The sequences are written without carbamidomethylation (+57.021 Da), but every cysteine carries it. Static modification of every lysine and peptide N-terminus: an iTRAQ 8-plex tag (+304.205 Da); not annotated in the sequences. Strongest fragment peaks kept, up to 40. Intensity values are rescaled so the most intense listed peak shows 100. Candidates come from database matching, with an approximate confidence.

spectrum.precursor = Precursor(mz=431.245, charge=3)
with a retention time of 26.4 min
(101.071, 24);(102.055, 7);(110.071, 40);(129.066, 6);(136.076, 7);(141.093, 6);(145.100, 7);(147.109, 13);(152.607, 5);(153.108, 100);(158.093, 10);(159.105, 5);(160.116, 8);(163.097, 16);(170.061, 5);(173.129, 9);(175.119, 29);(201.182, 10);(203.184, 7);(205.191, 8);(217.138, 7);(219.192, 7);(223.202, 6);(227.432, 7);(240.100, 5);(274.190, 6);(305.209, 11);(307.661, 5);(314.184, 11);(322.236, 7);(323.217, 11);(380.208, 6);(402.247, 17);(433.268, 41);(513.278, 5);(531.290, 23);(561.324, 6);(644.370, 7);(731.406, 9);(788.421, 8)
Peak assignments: 175.119: y1, 274.190: y2, 402.247: y3, 531.290: y4, 644.370: y5, 731.406: y6, 788.421: y7, 433.268: b1, 561.324: b3, 158.093: y1-NH3, 513.278: y4-H2O, 101.071: imm Q, 102.055: imm E
Plausible peptides:
#1 QAGSLEQVR, 99%
Chemical formula: C47[13C]7H94N17[15N]O18 | Share of listed intensity explained: 36% | Protein: Rab GTPase-binding effector protein 2 (RABEP2, A0A452FRQ6) | Protein positions: 560-568 | Protein's organism: Capra hircus

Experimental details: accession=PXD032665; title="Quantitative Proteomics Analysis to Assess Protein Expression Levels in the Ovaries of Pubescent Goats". Biological source: Capra hircus. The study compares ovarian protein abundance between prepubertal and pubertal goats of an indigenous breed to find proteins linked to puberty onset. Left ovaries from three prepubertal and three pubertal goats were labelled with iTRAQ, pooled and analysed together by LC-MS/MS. Sample details: strain: Anhui white goat; material: ovary; itraq mix: prepubertal and pubertal ovaries. The protease here was trypsin. The data come from Q Exactive HF.